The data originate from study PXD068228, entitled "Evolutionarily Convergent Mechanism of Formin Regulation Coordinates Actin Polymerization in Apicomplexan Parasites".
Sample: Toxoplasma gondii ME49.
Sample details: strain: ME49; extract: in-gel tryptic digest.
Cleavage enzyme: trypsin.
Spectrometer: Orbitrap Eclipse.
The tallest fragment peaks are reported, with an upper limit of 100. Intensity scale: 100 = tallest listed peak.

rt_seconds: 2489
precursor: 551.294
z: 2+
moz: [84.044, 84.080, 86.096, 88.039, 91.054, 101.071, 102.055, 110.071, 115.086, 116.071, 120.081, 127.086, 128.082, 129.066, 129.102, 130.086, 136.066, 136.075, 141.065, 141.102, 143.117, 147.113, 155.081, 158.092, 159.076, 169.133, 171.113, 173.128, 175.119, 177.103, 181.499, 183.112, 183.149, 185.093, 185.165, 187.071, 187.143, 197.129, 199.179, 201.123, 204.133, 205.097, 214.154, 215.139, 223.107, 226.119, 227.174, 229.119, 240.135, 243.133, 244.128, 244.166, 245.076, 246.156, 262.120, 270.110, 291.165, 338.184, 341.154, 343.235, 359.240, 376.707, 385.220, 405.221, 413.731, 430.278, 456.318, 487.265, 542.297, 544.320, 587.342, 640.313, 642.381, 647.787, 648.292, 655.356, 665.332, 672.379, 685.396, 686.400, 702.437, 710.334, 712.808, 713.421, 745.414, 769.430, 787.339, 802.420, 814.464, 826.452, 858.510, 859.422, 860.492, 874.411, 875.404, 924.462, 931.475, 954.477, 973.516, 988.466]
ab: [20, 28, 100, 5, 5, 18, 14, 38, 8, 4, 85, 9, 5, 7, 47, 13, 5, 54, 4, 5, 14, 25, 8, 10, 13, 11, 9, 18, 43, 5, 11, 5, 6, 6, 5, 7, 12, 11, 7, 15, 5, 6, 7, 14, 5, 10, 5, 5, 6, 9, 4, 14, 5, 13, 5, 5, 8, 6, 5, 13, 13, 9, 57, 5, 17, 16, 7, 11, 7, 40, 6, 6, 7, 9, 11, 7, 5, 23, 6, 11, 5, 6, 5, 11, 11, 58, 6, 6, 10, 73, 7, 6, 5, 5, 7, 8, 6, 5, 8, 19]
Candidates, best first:
* AGFGPQNALAR	high, 99%
Chemical formula: C48H76N16O14
Monoisotopic mass: 1100.5727 Da
Share of listed intensity explained: 48%
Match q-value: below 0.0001
Protein: WD domain, G-beta repeat-containing protein (TGME49_210390, S8F3V3)
Protein's organism: Toxoplasma gondii
Neutral mass: 1100.573 Da
Stretches of unproven order: A1-G2
Assignments: [(86.096, "L/I immonium"), (120.081, "F immonium"), (826.452, "y8"), (769.430, "y7"), (385.220, "y7++"), (175.119, "y1"), (544.320, "y5"), (672.379, "y6"), (84.044, "Q-NH3 immonium"), (101.071, "a2"), (413.731, "y8++"), (430.278, "y4"), (246.156, "y2"), (359.240, "y3"), (487.265, "y9++"), (158.092, "y1-NH3"), (226.119, "int PQ"), (376.707, "y7-NH3++"), (127.086, "int GP-CO"), (155.081, "int GP"), (973.516, "y9"), (655.356, "y6-NH3"), (129.066, "b2"), (205.097, "int GF"), (177.103, "int GF-CO"), (262.120, "int GFG"), (405.221, "y8-NH3++")]